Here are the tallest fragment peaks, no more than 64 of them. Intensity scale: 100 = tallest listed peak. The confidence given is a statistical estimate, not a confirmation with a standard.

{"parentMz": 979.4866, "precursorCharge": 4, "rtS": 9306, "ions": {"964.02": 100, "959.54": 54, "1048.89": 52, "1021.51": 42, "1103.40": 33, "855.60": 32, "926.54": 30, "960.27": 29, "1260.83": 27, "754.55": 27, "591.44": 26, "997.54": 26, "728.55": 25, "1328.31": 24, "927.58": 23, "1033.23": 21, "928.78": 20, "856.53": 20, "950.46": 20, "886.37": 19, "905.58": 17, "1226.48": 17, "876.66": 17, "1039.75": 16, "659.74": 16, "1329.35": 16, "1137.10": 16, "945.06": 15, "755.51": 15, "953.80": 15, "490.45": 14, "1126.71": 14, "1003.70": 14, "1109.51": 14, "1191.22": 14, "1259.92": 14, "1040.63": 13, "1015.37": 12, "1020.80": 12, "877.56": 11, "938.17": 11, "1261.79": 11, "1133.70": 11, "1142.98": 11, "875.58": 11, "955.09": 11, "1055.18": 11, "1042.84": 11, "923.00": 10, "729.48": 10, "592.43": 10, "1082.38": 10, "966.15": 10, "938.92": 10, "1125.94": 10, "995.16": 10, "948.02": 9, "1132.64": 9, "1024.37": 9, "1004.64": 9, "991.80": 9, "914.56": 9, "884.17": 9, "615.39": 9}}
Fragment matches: 490.45 [y2+]; 591.44 [y3+]; 754.55 [y4+]; 855.60 [y5+]; 926.54 [y6+]; 1039.75 [y7+]; 964.02 [y14++]; 1082.38 [y16++]; 1125.94 [y17++]; 615.39 [b4+]; 728.55 [b5+]; 875.58 [b6+]; 1003.70 [b7+]; 1132.64 [b8+]; 1260.83 [b9+]; 959.54 [b23+++]; 1259.92 [b20++ or y9+]; 592.43 [y3+ isotope]; 729.48 [b5+ isotope]; 755.51 [y4+ isotope]; 856.53 [y5+ isotope]; 927.58 [y6+ isotope]; 1004.64 [b7+ isotope]; 1040.63 [y7+ isotope]; 1261.79 [b9+ isotope]
Shortlist:
1) [+229.1629]-GLQSIFQEQGM[+15.9949]AESVHTWQDHGYLATYTNK[+229.1629] as its M+1 isotope | 85%
PTMs: a TMT 6/10/11-plex tag on the N-terminus, oxidation on M11 and a TMT 6/10/11-plex tag on K30; Monoisotopic mass: 3912.9147 Da; Matched intensity: 46%; Observed mass: 3913.917 Da (M+1 peak)

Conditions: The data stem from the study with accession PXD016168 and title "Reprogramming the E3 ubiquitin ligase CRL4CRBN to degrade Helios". Sample species: Homo sapiens. The protease used was trypsin. The measurements used Orbitrap Fusion Lumos as the mass spectrometer and CID for fragmentation. Low-resolution MS/MS; allow 0.5 m/z on fragment masses.